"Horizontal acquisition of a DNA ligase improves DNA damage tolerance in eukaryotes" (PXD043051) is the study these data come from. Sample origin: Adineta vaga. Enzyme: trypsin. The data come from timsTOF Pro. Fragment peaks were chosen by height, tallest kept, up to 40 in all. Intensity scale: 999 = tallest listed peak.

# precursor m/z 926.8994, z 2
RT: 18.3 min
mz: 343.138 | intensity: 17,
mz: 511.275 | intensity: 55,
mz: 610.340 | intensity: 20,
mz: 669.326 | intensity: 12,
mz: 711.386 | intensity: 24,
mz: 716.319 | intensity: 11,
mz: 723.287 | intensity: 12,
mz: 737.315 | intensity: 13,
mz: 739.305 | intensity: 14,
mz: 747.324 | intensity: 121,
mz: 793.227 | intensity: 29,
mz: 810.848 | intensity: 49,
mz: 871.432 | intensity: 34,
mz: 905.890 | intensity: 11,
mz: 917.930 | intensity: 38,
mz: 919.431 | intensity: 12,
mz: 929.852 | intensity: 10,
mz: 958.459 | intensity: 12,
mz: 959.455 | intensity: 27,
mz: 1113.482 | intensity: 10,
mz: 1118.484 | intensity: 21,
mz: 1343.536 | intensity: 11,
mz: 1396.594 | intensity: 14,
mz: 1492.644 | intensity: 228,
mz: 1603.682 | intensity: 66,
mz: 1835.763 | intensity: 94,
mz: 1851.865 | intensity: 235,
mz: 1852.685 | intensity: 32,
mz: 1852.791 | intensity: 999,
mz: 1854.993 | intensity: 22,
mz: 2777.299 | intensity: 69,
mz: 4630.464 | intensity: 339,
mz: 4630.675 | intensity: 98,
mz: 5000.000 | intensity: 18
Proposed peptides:
  MTQPNYC(cam)SC(cam)TVHQAR, probability 0.99
Mods: carbamidomethylation on C7 and carbamidomethylation on C9
Formula: C74H117N25O25S3
Bond coverage: 8 of 14
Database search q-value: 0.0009
Residues whose order the peaks leave open: M1-T2, P4-Y6, H12-R15
Labelled peaks: b3-H2O (343.138), y4 (511.275), y5 (610.340), y6 (711.386), y13++ (810.848), y7 (871.432), y8 (958.459), y9 (1118.484), y12 (1492.644), y13-NH3 (1603.682), prec (1852.791)